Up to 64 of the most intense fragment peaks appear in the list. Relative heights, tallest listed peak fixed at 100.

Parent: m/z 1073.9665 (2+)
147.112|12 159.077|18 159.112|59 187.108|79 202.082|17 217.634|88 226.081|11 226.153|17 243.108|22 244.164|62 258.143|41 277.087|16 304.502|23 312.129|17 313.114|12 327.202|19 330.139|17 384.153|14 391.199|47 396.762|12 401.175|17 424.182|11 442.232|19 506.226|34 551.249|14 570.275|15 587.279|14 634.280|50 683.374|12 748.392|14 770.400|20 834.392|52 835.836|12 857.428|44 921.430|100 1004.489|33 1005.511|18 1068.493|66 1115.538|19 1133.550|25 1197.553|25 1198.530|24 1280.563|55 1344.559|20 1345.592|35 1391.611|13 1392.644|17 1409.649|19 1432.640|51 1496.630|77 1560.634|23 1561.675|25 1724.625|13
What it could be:
1) SVASNQSEM(+15.99)EFSSLQDM(+15.99)PK (99%)
Molecular formula: C87H139N23O36S2 | Monoisotopic mass: 2145.9195 Da | Precursor mass error: -0.5 ppm | Species: Homo sapiens | Precursor neutral mass: 2145.918 Da
Ions assigned: 921.430 = y8 | 187.108 = b2 | 1496.630 = b14-NH3 | 1068.493 = y9 | 244.164 = y2 | 159.112 = a2 | 834.392 = y7 | 634.280 = y5 | 391.199 = y3 | 857.428 = y8-CH4SO | 258.143 = b3 | 506.226 = y4 | 1197.553 = y10 | 1560.634 = y13 | 243.108 = internal NQ | 1344.559 = y11 | 770.400 = y7-CH4SO | 327.202 = y3-CH4SO | 159.077 = internal AS | 202.082 = internal SN | 330.139 = internal SNQ | 401.175 = internal ASNQ | 226.153 = y2-H2O | 312.129 = internal SNQ-H2O | 587.279 = b6 | 835.836 = y14-H2O++ | 147.112 = y1

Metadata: The sample was sourced from Homo sapiens. Recorded for this sample: material: cells; extract: streptavidin pull-down of biotinylated proteins. Proteolysis: trypsin. The instrument was Q Exactive HF. The software merged each recognised isotope cluster into one peak at charge 1.